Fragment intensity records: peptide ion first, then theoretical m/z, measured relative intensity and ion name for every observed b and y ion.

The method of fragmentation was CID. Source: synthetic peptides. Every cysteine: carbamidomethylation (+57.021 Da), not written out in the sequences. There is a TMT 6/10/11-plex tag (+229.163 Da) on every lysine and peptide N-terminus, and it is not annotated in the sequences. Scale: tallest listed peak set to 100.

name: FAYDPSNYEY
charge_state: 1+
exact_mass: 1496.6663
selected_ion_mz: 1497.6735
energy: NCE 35
m_z: [448.28,611.34,726.37,772.31,910.45,1024.49,1187.56,1316.60]
RelativeIntensity: [3.0,7.0,100.0,3.0,3.0,9.0,14.0,25.0]
ion: ["b2","b3","b4","y6","b6","b7","b8","b9"]

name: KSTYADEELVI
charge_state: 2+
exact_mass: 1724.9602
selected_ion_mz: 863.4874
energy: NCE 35
m_z: [505.31,562.82,587.43,602.34,627.34,674.46,691.86,717.37,748.41,775.51,788.40,797.94,938.57,1009.61,1124.64,1139.55,1253.68,1382.72,1495.80]
RelativeIntensity: [4.0,33.0,3.0,1.0,13.0,2.0,67.0,5.0,100.0,3.0,3.0,82.0,2.0,4.0,5.0,1.0,2.0,4.0,3.0]
ion: ["b5++","b6++","b1","y5","b7++","b2","b8++","y6","b9++","b3","y7","b10++","b4","b5","b6","y10","b7","b8","b9"]

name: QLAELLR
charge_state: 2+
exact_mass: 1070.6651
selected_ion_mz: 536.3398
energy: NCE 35
m_z: [175.12,288.20,357.73,358.23,401.29,471.31,530.33,542.35,601.37,671.39,714.45,784.48,897.56]
RelativeIntensity: [27.0,3.0,1.0,29.0,64.0,21.0,5.0,13.0,17.0,100.0,36.0,66.0,44.0]
ion: ["y1","y2","y6++","b1","y3","b2","y4","b3","y5","b4","y6","b5","b6"]

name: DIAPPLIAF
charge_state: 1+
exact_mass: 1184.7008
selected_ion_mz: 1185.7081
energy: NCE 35
m_z: [345.20,458.28,529.32,560.34,626.37,657.40,723.42,728.43,836.51,841.52,949.59,1020.63]
RelativeIntensity: [8.0,18.0,60.0,2.0,9.0,91.0,2.0,4.0,47.0,2.0,100.0,55.0]
ion: ["b1","b2","b3","y5","b4","y6","b5","y7","b6","y8","b7","b8"]

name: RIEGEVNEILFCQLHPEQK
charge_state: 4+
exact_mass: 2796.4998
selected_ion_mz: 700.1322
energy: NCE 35
m_z: [314.70,343.21,365.72,376.28,407.73,434.25,457.27,472.58,490.79,499.36,504.33,514.29,554.82,578.81,590.99,628.40,629.00,633.38,634.83,662.02,685.42,690.03,691.90,708.37,730.43,764.91,804.75,808.08,814.46,821.45,845.45,867.49,885.97,909.47,913.53,943.00,966.02,980.57,992.53,1027.57,1034.55,1085.56,1156.62,1269.70,1382.78]
RelativeIntensity: [4.0,2.0,11.0,9.0,11.0,6.0,5.0,2.0,3.0,2.0,14.0,14.0,2.0,43.0,1.0,5.0,1.0,11.0,49.0,3.0,10.0,13.0,17.0,13.0,100.0,48.0,1.0,3.0,5.0,15.0,6.0,11.0,6.0,41.0,4.0,6.0,40.0,2.0,3.0,2.0,8.0,2.0,4.0,3.0,2.0]
ion: ["b3++","b4++","y4++","y1","b5++","y5++","b6++","y9+++","y6++","b2","y2","b7++","y7++","b8++","y12+++","b3","y13+++","y3","y8++","y14+++","b4","b15+++","b10++","y9++","y4","y10++","y18+++","b18+++","b5","y11++","b12++","y5","y12++","b13++","b6","y13++","b14++","y6","y14++","b7","b15++","y16++","b8","b9","b10"]